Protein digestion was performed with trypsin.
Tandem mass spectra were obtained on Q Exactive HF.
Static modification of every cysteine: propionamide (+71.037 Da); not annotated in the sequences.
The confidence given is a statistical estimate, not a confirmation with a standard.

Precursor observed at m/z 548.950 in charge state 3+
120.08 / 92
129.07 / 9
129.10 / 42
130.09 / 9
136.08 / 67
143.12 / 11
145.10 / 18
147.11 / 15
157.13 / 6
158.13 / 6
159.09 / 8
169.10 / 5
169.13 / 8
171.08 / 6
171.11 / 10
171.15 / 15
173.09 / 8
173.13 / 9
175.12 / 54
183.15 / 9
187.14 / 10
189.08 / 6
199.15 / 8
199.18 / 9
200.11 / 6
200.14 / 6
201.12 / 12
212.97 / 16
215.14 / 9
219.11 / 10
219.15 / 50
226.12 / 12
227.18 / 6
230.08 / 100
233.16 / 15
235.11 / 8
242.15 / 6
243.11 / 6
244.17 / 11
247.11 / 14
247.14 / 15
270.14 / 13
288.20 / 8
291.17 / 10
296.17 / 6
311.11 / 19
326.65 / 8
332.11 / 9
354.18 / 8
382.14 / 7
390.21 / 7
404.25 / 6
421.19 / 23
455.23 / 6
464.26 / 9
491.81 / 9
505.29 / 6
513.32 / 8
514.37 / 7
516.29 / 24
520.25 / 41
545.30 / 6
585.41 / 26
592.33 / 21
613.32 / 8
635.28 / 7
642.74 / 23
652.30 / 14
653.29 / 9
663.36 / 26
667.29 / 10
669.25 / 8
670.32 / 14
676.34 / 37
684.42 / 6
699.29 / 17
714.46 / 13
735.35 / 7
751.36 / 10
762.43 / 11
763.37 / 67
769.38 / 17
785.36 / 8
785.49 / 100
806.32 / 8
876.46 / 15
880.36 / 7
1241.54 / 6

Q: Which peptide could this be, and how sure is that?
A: TAGPQSQVLSGVVMDR
Certainty: secure, 99%

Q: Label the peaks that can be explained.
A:
175.12,y1
421.19,y3
520.25,y4
676.34,y6
763.37,y7
876.46,y8
173.09,b2
455.23,b5
670.32,b7
769.38,b8
652.30,b7-H2O
653.29,b7-NH3
145.10,a2
226.12,int AGP
354.18,int AGPQ
Likely co-fragmented peptide: YM[Oxidation]AEALLLR, 2+, precursor 548.30. Ions: y2 288.20, b2 311.11, b3 382.14, y4 514.37, y5 585.41, y7 785.49